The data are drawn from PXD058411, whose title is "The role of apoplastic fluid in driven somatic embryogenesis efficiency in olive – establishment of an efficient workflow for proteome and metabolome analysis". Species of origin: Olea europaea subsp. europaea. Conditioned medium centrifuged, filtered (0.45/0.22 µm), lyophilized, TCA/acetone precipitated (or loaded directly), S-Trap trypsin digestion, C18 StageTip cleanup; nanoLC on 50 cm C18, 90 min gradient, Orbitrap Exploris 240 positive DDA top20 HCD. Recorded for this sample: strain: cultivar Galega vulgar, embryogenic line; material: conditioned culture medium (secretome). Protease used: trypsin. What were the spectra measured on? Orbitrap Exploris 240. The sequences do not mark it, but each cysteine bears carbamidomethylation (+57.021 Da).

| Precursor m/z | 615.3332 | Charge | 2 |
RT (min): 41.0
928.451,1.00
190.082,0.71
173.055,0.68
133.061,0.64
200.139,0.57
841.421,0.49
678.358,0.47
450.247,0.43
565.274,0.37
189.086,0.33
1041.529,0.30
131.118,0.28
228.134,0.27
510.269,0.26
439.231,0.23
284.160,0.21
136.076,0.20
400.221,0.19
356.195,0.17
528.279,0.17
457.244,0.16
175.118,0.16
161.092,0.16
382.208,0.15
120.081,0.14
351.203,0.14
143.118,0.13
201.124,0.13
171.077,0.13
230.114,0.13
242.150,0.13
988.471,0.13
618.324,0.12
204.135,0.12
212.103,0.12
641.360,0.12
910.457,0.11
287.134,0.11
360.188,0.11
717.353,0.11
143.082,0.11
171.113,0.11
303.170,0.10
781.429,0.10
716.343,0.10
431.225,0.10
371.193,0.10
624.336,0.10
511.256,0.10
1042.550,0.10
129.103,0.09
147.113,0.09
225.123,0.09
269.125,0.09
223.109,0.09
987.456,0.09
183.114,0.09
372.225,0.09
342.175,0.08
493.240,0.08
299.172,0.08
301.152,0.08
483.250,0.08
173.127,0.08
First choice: NIQTAISAAGLGN (0.99)
Mods: none
Chemical formula: C51H88N16O19
Precursor error: +8.7 ppm
Bonds covered: 10 of 12
Neutral mass: 1228.652 Da
Specificity: one end was not made by the enzyme
Order not shown by the fragments: N1-I2, S7-A8
Ion assignments: y1 = 133.061, y2-NH3 = 173.055, y2 = 190.082, a2 = 200.139, int. SAA-H2O = 212.103, b2 = 228.134, int. SAA = 230.114, int. AGL = 242.150, int. SAAG = 287.134, int. AGLG = 299.172, int. QTA = 301.152, y3 = 303.170, y4-H2O = 342.175, b3 = 356.195, y4 = 360.188, y5 = 431.225, b4-H2O = 439.231, b4 = 457.244, b5-H2O = 510.269, b5-NH3 = 511.256, b5 = 528.279, b6-NH3 = 624.336, b6 = 641.360, b8-H2O = 781.429, b10-NH3 = 910.457